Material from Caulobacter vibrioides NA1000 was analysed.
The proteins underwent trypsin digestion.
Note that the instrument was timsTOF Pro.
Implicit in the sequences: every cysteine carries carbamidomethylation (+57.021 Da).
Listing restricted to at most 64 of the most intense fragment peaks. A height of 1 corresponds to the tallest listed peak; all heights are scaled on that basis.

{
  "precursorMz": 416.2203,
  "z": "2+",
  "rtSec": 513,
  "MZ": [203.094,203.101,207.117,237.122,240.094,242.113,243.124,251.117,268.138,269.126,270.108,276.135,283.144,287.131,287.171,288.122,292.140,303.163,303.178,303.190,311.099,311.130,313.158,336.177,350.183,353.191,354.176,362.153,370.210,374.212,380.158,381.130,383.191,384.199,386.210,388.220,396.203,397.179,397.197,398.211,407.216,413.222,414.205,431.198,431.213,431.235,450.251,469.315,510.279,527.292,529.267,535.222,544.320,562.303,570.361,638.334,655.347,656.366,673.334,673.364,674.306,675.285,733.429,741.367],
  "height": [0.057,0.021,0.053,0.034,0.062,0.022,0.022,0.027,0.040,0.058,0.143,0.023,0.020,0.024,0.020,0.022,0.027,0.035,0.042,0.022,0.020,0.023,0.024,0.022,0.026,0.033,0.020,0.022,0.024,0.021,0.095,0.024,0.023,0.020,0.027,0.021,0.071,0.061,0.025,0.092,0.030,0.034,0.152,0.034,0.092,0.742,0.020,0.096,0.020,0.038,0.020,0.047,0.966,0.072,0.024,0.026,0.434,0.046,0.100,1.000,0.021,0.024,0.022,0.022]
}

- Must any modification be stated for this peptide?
  No, none to report.

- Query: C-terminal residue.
  Arginine (R)

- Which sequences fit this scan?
  GTEIQQR [98%]

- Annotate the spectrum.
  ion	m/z
b3-H2O	270.108
b3	288.122
y2	303.178
internal-IQQ	370.210
b4-H2O	383.191
precursor-H2O²⁺	407.216
y3-NH3	414.205
y3	431.235
y4-NH3	527.292
b5	529.267
y4	544.320
y5-H2O	655.347
y5	673.364